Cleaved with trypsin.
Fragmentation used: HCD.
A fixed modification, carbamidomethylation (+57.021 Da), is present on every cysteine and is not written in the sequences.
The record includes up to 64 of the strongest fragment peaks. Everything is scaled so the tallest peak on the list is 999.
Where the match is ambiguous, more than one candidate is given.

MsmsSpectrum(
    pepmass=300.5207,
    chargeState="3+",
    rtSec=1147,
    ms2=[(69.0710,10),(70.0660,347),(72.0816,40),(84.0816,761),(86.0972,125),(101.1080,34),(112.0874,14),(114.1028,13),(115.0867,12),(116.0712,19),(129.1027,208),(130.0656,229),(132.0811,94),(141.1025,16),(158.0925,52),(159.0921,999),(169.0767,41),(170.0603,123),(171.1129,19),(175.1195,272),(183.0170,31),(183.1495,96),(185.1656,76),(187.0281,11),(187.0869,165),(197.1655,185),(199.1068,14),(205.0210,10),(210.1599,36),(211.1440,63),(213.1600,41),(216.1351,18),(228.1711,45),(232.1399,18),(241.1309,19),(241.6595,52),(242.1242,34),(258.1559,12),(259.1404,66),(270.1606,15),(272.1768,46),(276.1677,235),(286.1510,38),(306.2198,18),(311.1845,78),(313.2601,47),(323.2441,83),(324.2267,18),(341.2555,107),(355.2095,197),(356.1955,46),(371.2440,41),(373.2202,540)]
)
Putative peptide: KVIWPTR, probability 0.98
Modified residues: none | Elemental formula: C43H70N12O9 | Residues whose order the peaks leave open: K1-V2
Ions assigned:
immonium P 70.0660
immonium V 72.0816
immonium K-NH3 84.0816
immonium L/I 86.0972
a1 101.1080
immonium R-NH3 112.0874
y1-NH3 158.0925
immonium W 159.0921
internal-PT-CO 171.1129
y1 175.1195
internal-VI-CO 185.1656
internal-PT 199.1068
b2-H2O 210.1599
b2-NH3 211.1440
internal-VI 213.1600
b2 228.1711
y2-H2O 258.1559
y2-NH3 259.1404
y2 276.1677
a3 313.2601
b3-H2O 323.2441
b3-NH3 324.2267
b3 341.2555
y3-H2O 355.2095
y3-NH3 356.1955
y3 373.2202